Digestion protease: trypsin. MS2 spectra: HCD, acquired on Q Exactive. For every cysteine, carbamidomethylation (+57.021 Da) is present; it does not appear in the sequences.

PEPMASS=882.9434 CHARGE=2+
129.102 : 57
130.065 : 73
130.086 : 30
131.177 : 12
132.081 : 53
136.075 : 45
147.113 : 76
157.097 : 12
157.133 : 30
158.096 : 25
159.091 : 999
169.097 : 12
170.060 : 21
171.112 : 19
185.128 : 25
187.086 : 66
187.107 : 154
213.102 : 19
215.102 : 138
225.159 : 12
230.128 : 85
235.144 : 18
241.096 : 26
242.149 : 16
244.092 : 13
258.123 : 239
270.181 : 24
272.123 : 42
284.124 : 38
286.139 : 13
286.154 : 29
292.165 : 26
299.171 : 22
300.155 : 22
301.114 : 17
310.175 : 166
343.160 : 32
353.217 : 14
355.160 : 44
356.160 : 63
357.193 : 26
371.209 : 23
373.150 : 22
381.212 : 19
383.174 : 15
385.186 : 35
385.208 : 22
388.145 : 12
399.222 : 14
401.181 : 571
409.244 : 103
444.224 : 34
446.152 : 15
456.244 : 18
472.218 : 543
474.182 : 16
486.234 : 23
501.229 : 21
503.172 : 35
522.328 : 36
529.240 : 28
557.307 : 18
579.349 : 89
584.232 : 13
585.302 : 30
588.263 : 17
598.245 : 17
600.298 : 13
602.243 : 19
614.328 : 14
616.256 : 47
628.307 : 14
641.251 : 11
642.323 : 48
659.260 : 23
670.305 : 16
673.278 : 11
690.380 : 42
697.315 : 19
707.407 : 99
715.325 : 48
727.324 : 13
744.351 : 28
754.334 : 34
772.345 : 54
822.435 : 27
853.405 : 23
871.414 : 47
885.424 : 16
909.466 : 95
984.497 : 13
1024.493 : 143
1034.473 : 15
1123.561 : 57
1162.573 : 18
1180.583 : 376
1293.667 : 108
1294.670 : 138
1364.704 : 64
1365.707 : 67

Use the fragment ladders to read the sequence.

The precursor appears at m/z 882.9434 with charge 2+; its neutral mass is 1763.872 Da.

y series, C-terminal end first, starting from the mass of water plus a proton (19.018):
y1 147.113: +128.095 = K
y2 310.175: +163.062 = Y
y3 409.244: +99.069 = V
y4 522.328: +113.084 = L/I
y5 579.349: +57.021 = G
y6 707.407: +128.058 = Q
y7 822.435: +115.028 = D
y8 909.466: +87.031 = S
y9 1024.493: +115.027 = D
y10 1123.561: +99.068 = V
y11 1180.583: +57.022 = G
y12 1293.667: +113.084 = L/I
y13 1364.704: +71.037 = A
Delta mass, final y ion to intact peptide (MH+): 400.18 = a gap that this step does not resolve

The b-ion series, read from the N-terminus, with a start of 1.007 (one proton):
b2 215.102: +214.095 = possibly D + V (order not shown)
b3 401.181: +186.079 = W
b4 472.218: +71.037 = A
b5 585.302: +113.084 = L/I
b6 642.323: +57.021 = G

Result: (214.095 Da)WALGVDSDQGLVYK, incomplete where a mass is shown. L = Leu or Ile.

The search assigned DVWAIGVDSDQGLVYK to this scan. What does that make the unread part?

214.095 = DV (calculated 214.095)
Its calculated mass is 1763.873 Da, and the precursor gives 1763.872.

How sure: 99%
Fragment matches: {"y1": 147.113, "y2": 310.175, "y3": 409.244, "y4": 522.328, "y5": 579.349, "y6": 707.407, "y7": 822.435, "y8": 909.466, "y9": 1024.493, "y10": 1123.561, "y11": 1180.583, "y12": 1293.667, "y13": 1364.704, "b2": 215.102, "b3": 401.181, "b4": 472.218, "b5": 585.302, "b6": 642.323, "y1-H2O": 129.102, "y1-NH3": 130.086, "y2-H2O": 292.165, "y6-NH3": 690.380, "y11-H2O": 1162.573, "b3-H2O": 383.174, "a2": 187.107, "a4": 444.224, "a5": 557.307, "a6": 614.328, "int. GV": 157.097, "int. AI-CO": 157.133, "int. IG": 171.112, "int. AI": 185.128, "int. WA-CO": 230.128, "int. AIG": 242.149, "int. DQ": 244.092, "int. WA": 258.123, "int. IGV": 270.181, "int. GVD": 272.123, "int. VW": 286.154, "int. QGL": 299.171, "int. DQG": 301.114, "int. VWA": 357.193, "int. WAI": 371.209, "int. IGVD": 385.208, "int. SDQG": 388.145, "int. DSDQ": 446.152, "immonium Y": 136.075, "immonium W": 159.091, "y12 isotope": 1294.670, "y13 isotope": 1365.707}